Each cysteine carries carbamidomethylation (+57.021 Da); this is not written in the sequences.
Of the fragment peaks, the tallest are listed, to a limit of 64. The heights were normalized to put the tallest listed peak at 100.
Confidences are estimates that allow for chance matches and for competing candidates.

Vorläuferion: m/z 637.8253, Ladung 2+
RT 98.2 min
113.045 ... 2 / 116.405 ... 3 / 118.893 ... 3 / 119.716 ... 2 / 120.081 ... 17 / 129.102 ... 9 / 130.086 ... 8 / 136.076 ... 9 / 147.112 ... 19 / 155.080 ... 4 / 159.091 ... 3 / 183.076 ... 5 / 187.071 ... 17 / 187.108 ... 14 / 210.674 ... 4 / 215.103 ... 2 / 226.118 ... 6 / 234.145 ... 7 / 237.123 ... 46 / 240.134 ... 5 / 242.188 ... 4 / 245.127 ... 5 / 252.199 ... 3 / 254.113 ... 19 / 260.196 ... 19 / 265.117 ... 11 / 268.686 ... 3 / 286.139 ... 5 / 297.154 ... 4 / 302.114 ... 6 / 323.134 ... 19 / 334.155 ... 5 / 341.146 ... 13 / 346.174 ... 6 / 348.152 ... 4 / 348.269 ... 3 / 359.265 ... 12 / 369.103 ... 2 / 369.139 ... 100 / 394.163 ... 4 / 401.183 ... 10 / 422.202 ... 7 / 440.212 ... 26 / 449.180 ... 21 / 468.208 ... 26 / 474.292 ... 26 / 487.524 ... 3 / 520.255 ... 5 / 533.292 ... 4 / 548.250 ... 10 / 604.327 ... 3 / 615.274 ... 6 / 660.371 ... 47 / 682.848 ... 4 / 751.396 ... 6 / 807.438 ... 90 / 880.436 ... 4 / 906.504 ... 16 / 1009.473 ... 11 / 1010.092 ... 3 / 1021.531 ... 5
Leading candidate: (pyro)-QAADVFWDVLK
Assignment confidence: confident
Modifications: cyclisation to pyroglutamate on the N-terminus | Calculated mass: 1273.6343 Da | Precursor mass error: +1.4 ppm | Backbone bonds with an ion: 9 of 10 | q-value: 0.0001 | Order not fixed by the main ion series: Q1-A2
Fragment assignments: [(120.081, "F immonium"), (129.102, "y1-H2O"), (130.086, "y1-NH3"), (147.112, "y1"), (155.080, "a2"), (159.091, "W immonium"), (183.076, "b2"), (187.071, "int. AD"), (187.108, "int. DV-CO"), (215.103, "int. DV"), (226.118, "a3"), (254.113, "b3"), (260.196, "y2"), (286.139, "int. ADV"), (302.114, "int. WD"), (334.155, "int. FW"), (341.146, "a4"), (359.265, "y3"), (369.139, "b4"), (401.183, "int. WDV"), (440.212, "a5"), (449.180, "int. FWD"), (468.208, "b5"), (474.292, "y4"), (548.250, "int. DVFW"), (615.274, "b6"), (660.371, "y5"), (807.438, "y6"), (906.504, "y7"), (1021.531, "y8")]

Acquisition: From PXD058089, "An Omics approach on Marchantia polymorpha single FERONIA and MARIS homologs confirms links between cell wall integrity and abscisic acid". The biological material was derived from Marchantia polymorpha. Recorded for this sample: run type: fraction series; material: thallus with rhizoids; pooled conditions: Tak-1, Tak-2, Mpfer-1, Mpmri-1; extract: strong cation exchange fractionation; fraction: SCX fraction 7. Peptides were produced with trypsin as the protease. MS2 spectra: HCD, acquired on Q Exactive Plus.